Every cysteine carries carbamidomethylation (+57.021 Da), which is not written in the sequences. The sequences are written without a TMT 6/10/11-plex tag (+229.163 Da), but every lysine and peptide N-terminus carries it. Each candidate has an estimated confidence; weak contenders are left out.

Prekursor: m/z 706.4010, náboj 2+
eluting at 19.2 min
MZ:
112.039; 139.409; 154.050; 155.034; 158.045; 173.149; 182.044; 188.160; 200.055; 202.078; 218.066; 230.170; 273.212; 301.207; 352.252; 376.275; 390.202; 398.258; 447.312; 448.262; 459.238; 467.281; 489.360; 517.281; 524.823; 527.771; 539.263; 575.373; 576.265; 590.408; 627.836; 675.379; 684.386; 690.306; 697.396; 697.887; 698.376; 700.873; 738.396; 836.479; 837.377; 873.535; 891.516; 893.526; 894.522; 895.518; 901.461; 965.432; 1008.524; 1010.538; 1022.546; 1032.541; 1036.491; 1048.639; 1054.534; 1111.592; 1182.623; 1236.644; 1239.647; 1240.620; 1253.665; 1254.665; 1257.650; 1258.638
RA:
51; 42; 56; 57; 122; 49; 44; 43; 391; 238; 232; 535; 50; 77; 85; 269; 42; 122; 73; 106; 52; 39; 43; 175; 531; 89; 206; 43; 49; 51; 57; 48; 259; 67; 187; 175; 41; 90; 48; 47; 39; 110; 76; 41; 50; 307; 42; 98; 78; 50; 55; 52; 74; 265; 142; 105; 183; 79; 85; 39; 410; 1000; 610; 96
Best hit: ATDNAQALK, carrying a sodium ion in place of a proton (+21.982 Da) at an undetermined site - possible, 40%
Precursor neutral mass: 1410.787 Da
Marked peaks: 376.28 is y(1)+ | 489.36 is y(2)+ | 873.54 is y(6)+ | 1010.54 is y(7)+ | 1111.59 is y(8)+ | 301.21 is b(1)+ | 539.26 is b(3)+ | 273.21 is a(1)+ | 697.40 is p-H2O++ | 697.89 is p-NH3++ | 230.17 is tag ion

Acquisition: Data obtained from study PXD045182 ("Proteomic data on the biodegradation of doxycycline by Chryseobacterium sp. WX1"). Sampled organism(s): Chryseobacterium sp. P567. The digesting enzyme was trypsin. Instrument used: Orbitrap Exploris 480. Fragmentation used: HCD.